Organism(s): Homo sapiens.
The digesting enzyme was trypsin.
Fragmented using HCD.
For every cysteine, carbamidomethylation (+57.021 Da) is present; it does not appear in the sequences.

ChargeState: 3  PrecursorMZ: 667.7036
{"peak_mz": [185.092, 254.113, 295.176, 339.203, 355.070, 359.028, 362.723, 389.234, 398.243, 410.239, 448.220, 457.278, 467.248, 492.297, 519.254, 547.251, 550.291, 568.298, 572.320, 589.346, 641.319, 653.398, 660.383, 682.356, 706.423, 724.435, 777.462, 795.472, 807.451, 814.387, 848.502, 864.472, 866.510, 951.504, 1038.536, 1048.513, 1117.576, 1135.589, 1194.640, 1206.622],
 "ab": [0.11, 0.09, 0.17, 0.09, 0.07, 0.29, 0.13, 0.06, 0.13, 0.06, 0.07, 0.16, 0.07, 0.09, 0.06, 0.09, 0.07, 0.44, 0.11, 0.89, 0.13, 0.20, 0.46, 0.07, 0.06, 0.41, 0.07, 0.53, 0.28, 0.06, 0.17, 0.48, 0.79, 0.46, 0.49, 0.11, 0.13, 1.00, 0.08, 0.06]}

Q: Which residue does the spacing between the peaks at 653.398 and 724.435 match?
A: Difference 71.037, in line with alanine (A) (residue mass 71.037).

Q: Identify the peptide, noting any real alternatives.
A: KAVGTPVAAAPSSGFAPGFLR (prob. 0.99)

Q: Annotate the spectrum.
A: 185.092 [internal-PS] | 295.176 [y5^2] | 339.203 [b4-NH3] | 362.723 [b8^2] | 389.234 [b9-H2O^2] | 398.243 [b9^2] | 410.239 [internal-PVAAA] | 457.278 [b5] | 467.248 [y9-H2O^2] | 492.297 [y4] | 547.251 [internal-PSSGFA] | 568.298 [y11^2] | 572.320 [y5-NH3] | 589.346 [y5] | 653.398 [b7] | 660.383 [y6] | 706.423 [b8-H2O] | 724.435 [b8] | 777.462 [b9-H2O] | 795.472 [b9] | 807.451 [y7] | 848.502 [b10-H2O] | 864.472 [y8] | 866.510 [b10] | 951.504 [y9] | 1038.536 [y10] | 1117.576 [y11-H2O] | 1135.589 [y11] | 1194.640 [b14] | 1206.622 [y12]

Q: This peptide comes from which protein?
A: mRNA decay activator protein ZFP36L2 (ZFP36L2, P47974), residues 34 to 54.

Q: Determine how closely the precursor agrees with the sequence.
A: Theoretical m/z 667.7021; mass error +2.3 ppm.